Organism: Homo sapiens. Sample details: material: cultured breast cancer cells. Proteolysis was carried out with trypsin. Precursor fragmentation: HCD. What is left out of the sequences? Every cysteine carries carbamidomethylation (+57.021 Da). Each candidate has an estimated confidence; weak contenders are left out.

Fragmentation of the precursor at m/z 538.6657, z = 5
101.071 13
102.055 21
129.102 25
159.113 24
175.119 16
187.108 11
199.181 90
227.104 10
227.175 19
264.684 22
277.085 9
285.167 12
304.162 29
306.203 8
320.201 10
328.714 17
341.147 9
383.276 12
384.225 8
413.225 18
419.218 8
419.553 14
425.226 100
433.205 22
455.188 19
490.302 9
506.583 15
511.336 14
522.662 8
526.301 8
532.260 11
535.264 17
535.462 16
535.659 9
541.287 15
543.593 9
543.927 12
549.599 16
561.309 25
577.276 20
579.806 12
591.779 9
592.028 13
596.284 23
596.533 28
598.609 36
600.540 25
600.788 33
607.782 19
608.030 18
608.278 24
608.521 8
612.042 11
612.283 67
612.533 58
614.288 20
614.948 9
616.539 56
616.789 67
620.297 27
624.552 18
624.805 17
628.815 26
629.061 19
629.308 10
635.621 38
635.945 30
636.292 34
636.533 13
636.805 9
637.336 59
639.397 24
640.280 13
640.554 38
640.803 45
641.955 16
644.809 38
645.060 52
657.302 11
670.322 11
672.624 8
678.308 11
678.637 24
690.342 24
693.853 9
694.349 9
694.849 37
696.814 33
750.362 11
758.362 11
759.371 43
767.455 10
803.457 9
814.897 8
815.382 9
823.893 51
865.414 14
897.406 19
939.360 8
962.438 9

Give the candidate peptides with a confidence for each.
LIRQQQEM[Oxidation]EEDQRWLEKEER - 99%

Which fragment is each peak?
175.119 is y(1); 304.162 is y(2); 433.205 is y(3); 690.342 is y(5); 637.336 is y(9)²⁺; 425.226 is y(9)³⁺; 694.849 is y(10)²⁺; 759.371 is y(11)²⁺; 506.583 is y(11)³⁺; 823.893 is y(12)²⁺; 549.599 is y(12)³⁺; 897.406 is y(13)²⁺; 598.609 is y(13)³⁺; 227.175 is b(2); 383.276 is b(3); 511.336 is b(4); 639.397 is b(5); 320.201 is b(5)²⁺; 767.455 is b(6); 750.362 is y(11)-H2O²⁺; 815.382 is y(12)-NH3²⁺; 865.414 is y(13)-CH4SO²⁺; 199.181 is a(2); 535.264 is prec-NH3⁵⁺; 413.225 is internal RQQ; 541.287 is internal RQQQ; 101.071 is Q immonium; 102.055 is E immonium; 535.462 is prec-NH3⁵⁺ 13C; 535.659 is prec-NH3⁵⁺ 13C2

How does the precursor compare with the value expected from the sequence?
The m/z should be 538.6658 in theory, so the error is -0.2 ppm.